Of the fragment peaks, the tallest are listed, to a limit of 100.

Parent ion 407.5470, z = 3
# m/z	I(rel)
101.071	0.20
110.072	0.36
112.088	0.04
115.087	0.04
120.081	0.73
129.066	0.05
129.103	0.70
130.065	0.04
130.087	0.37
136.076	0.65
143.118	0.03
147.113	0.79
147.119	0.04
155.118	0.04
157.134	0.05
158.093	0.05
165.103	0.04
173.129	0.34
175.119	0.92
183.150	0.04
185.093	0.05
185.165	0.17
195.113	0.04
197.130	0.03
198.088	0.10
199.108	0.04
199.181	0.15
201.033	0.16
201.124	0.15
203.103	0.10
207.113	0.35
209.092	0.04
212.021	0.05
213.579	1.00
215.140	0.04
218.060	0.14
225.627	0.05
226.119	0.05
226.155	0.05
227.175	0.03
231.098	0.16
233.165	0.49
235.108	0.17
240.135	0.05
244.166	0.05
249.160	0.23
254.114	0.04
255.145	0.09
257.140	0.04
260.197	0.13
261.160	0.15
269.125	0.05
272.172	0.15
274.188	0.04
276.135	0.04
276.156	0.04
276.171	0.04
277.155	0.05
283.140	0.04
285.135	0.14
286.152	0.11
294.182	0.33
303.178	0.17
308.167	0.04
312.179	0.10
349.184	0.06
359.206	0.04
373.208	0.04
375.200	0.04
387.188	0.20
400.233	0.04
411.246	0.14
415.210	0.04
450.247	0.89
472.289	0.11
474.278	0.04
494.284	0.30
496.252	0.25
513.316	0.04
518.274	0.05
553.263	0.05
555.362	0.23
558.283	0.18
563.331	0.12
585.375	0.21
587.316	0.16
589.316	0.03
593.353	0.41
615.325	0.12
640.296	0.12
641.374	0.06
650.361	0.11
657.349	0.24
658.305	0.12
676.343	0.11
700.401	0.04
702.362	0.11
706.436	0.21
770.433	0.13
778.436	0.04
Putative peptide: KEEPSSIFQR [75%]; alternatively KEEPSSLFQR [25%]
Neutral mass: 1219.619 Da
Explained peaks for the leading candidate: {"101.071": "immonium Q", "112.088": "immonium R-NH3", "120.081": "immonium F", "158.093": "y1-NH3", "175.119": "y1", "185.093": "b3-H2O 2+", "225.627": "y3 2+", "240.135": "b2-H2O", "286.152": "y2-NH3", "303.178": "y2", "387.188": "b3", "450.247": "y3", "553.263": "b5-H2O", "563.331": "y4", "640.296": "b6-H2O", "650.361": "y5", "658.305": "b6"}
Likely also present: GC(+57.02)AYIVM(+15.99)VHR/3 at m/z 407.87, with b2 218.060, y2 312.179, y3 411.246, y4 558.283, y5 657.349, y6 770.433

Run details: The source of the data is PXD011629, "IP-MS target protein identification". Conditions of this sample: material: SDS-PAGE gel band of immunoprecipitate; treatment: immunoprecipitation with monoclonal antibody; extract: antibody pull-down, in-gel digest. The digest was prepared with trypsin. Fragmentation technique: HCD.